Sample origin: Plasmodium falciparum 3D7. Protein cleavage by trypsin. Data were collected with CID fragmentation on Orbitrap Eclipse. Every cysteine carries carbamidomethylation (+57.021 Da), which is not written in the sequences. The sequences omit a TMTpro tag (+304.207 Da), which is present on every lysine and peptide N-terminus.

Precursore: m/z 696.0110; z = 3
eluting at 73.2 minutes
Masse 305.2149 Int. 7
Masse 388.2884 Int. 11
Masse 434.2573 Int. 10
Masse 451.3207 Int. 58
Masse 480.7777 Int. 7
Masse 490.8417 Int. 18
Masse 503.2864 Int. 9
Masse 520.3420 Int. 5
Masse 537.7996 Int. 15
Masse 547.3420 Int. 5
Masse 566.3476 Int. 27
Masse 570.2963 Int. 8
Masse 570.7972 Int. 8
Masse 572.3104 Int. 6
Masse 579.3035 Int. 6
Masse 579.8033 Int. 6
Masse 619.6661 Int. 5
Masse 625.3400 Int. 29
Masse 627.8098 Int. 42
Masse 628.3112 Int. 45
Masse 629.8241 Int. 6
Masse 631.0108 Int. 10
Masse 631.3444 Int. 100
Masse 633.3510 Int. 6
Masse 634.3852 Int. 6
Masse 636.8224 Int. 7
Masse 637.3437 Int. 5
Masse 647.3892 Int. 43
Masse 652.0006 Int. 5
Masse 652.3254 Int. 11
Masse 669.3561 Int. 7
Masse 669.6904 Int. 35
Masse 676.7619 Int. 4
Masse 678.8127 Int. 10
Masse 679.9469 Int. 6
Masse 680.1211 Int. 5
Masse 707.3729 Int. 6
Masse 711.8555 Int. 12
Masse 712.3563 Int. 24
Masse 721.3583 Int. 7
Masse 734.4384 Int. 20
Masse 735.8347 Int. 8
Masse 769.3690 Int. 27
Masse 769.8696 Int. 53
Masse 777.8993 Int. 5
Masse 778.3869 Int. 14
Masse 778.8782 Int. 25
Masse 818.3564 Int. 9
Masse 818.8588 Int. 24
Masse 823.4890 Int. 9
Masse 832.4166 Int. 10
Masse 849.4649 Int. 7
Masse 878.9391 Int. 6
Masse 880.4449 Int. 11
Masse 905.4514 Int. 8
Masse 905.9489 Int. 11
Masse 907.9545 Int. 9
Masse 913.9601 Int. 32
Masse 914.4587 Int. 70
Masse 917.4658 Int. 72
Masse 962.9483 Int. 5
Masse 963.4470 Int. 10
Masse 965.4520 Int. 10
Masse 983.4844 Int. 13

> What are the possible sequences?
#1 ELCFERDS[Phospho]VDK [0.99]

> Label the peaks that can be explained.
m/z 451.3207: y1
m/z 566.3476: y2
m/z 832.4166: y4
m/z 434.2573: b1
m/z 547.3420: b2
m/z 707.3729: b3
m/z 983.4844: b5
m/z 570.2963: b6(2+)
m/z 627.8098: b7(2+)
m/z 818.3564: b10(2+)
m/z 734.4384: y4-H3PO4
m/z 849.4649: y5-H3PO4
m/z 503.2864: y6-H3PO4(2+)
m/z 721.3583: y9-H3PO4(2+)
m/z 777.8993: y10-H3PO4(2+)
m/z 711.8555: b9-H3PO4(2+)
m/z 769.3690: b10-H3PO4(2+)
m/z 305.2149: cleaved tag
m/z 570.7972: b6(2+) 13C
m/z 628.3112: b7(2+) 13C

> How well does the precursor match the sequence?
Computed m/z 696.0106, giving +0.6 ppm error.

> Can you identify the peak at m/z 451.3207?
You are looking at y1 at m/z 451.3207, which corresponds to the last residue (K), charge 1+.